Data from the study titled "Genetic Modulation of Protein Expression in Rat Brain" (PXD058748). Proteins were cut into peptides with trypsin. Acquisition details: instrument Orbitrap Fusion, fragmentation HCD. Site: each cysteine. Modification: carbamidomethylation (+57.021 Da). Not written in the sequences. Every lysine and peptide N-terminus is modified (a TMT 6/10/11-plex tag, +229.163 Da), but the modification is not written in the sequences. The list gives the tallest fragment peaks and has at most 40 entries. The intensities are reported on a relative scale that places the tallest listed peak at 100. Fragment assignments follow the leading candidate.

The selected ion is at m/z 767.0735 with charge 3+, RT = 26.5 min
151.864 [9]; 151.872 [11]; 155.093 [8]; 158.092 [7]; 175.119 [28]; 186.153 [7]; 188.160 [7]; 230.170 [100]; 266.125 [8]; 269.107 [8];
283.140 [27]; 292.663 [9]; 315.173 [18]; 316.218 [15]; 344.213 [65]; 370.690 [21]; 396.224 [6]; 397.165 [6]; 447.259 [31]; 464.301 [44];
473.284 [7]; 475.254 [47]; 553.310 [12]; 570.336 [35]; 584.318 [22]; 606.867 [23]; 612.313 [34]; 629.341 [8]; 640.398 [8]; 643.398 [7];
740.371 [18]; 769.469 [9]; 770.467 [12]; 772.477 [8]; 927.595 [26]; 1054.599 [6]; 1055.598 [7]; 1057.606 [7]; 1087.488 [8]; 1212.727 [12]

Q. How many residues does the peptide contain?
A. It has 16 residues.

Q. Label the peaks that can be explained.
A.
y1 +R 175.119
y4 +GQI 473.284
y5 +P 570.336
y6 +K 927.595
y6 2+ 464.301
y9 +GLD 1212.727
y9 2+ 606.867
b1 +N 344.213
b2 +M 475.254
b3 +H 612.313
b4 +Q 740.371
b4 2+ 370.690
b7 +MTD 1087.488
y1-NH3 158.092
y5-NH3 553.310
a1 316.218
a2 447.259
a3 584.318
internal HQ 266.125
internal MH 269.107
internal PGQ 283.140
internal PGQI 396.224
internal MHQ 397.165
internal KPGQ 640.398
internal GLDK 643.398
whole tag 230.170

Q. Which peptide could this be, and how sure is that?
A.
* NMHQMTDGLDKPGQIR | confident, 99%

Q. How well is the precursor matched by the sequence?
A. Using the theoretical m/z of 767.0732, one obtains an error of +0.4 ppm.

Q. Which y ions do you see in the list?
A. y1, y4, y5, y6 and y9.